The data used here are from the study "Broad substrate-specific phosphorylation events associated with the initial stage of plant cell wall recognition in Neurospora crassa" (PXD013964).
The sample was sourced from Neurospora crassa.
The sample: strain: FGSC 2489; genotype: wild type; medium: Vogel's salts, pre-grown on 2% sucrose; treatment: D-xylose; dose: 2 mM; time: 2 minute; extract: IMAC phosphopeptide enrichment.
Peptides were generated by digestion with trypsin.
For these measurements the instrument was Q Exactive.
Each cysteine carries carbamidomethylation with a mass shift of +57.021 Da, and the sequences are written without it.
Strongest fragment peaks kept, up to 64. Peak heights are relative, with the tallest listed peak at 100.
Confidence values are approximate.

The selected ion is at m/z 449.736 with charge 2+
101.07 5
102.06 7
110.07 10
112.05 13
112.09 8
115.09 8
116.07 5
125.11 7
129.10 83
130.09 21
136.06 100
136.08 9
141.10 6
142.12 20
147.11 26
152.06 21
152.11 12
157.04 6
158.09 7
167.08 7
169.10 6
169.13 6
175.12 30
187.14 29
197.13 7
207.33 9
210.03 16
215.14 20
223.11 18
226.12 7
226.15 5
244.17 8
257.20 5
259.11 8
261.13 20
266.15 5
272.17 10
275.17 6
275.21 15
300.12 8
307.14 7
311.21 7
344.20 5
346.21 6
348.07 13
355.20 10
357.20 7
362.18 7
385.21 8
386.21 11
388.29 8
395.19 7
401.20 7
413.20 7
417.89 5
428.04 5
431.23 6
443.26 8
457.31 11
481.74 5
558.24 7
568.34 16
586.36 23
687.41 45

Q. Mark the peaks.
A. y1 +K at 147.11, y2 +K at 275.21, y3 +I at 388.29, b2 +LT at 215.14, y1-H2O at 129.10, y1-NH3 at 130.09, y2-H2O at 257.20, y4-H3PO4 at 457.31, y5-H3PO4 at 586.36, y6-H3PO4 at 687.41, y6-H3PO4++ at 344.20, b2-H2O at 197.13, b4-H3PO4 at 413.20, a2 at 187.14, E immonium at 102.06

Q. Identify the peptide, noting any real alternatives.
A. LTES[Phospho]IKK 98%

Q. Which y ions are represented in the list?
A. y1, y2 and y3.